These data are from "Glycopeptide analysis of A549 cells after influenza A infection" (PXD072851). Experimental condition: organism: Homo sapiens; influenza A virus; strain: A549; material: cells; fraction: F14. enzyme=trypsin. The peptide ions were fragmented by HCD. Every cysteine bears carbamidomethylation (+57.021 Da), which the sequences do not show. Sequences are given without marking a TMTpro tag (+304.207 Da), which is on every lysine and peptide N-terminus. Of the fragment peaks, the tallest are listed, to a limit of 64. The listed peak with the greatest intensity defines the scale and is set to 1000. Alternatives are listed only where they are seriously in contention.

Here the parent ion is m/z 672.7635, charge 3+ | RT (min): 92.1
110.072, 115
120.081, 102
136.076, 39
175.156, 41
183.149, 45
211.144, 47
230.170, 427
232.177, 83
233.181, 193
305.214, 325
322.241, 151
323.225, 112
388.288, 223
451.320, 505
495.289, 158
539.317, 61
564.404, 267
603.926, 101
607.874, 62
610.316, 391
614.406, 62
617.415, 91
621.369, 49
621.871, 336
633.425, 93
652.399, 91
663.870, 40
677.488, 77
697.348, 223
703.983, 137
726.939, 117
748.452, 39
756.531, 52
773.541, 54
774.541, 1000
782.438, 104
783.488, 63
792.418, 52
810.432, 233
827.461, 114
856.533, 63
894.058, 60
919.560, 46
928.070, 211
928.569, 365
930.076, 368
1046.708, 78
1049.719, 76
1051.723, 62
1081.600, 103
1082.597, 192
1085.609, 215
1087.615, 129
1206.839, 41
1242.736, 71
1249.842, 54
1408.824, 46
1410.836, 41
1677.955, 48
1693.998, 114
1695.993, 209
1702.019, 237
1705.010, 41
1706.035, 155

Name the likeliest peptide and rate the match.
W(+3.99)DSIKPLLK
P(correct): 90%
Runners-up: none

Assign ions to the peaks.
451.320  y1 +K
564.404  y2 +L
677.488  y3 +L
774.541  y4 +P
1206.839  y5 +K
603.926  y5++
703.983  y7++ +SI
495.289  b1 +W(+3.99)
610.316  b2 +D
697.348  b3 +S
810.432  b4 +I
1242.736  b5 +K
621.871  b5++
726.939  b7++ +PL
783.488  b8++ +L
756.531  y4-H2O
792.418  b4-H2O
782.438  a4
633.425  int(SIK)
748.452  int(DSIK)
305.214  cleaved tag